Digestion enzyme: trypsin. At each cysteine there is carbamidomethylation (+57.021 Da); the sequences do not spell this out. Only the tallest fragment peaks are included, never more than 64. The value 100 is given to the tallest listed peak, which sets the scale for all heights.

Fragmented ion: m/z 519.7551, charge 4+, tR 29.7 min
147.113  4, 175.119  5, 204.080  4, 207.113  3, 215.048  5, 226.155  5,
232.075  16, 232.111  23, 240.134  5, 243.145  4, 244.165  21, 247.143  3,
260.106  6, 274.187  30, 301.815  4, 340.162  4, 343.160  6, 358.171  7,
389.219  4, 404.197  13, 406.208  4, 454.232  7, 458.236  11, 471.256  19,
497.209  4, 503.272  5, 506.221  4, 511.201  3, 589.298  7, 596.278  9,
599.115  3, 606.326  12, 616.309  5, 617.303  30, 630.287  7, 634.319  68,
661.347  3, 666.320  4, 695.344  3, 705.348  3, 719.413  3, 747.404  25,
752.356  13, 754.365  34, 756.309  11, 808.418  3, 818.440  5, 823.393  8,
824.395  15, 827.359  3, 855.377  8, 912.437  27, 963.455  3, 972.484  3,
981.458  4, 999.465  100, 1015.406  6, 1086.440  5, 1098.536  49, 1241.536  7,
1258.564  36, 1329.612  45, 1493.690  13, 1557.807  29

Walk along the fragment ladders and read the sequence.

The uncharged mass of the precursor at m/z 519.7551 (4+) is 2074.991 Da.

Here is the y series, read from the C-terminus and starting from water plus a proton (19.018):
y1 147.113: +128.095 = K
y2 244.165: +97.052 = P
y3 404.197: +160.032 = C(+57.02)
y5 617.303: +213.106 = a gap (could be G + R, or N + V, in either order)
y6 754.365: +137.062 = H
y8 912.437: +158.072 = a gap (could be A + S, or G + T, in either order)
y9 999.465: +87.028 = S
y10 1098.536: +99.071 = V
y11 1258.564: +160.028 = C(+57.02)
y12 1329.612: +71.048 = A
Final y -> MH+: 746.39 = a gap, left open

b series (read from the N-terminus; start 1.007, a proton):
b2 243.145: +242.138 = a gap (could be E + L/I, or K + N, in either order)
b3 358.171: +115.026 = D
b4 471.256: +113.085 = L/I
b5 634.319: +163.063 = Y
b6 747.404: +113.085 = L/I
b7 818.440: +71.036 = A

Partial sequence: {242.138}DLYLACVS{158.072}H{213.106}CPK. L stands for leucine or isoleucine, which have the same mass.

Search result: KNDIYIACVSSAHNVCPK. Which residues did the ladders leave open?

242.138: KN, 242.138 by calculation
158.072: SA, 158.069 by calculation
213.106: NV, 213.111 by calculation
Whole peptide: calculated 2074.993 Da, measured 2074.991.

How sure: 0.99
Marked peaks:
y1: 147.11
int AC-CO: 204.08
y2-H2O: 226.16
int AC: 232.08
int CV-CO: 232.11
b2: 243.15
y2: 244.17
int CV: 260.11
b3-H2O: 340.16
int NDI: 343.16
b3: 358.17
y3: 404.20
b4-NH3: 454.23
b4: 471.26
int NDIY: 506.22
a5: 606.33
b5-H2O: 616.31
y5: 617.30
b5: 634.32
a6: 719.41
b6: 747.40
y6: 754.37
b7: 818.44
y8: 912.44
y9-H2O: 981.46
y9: 999.47
y10: 1098.54
y11-NH3: 1241.54
y11: 1258.56
y12: 1329.61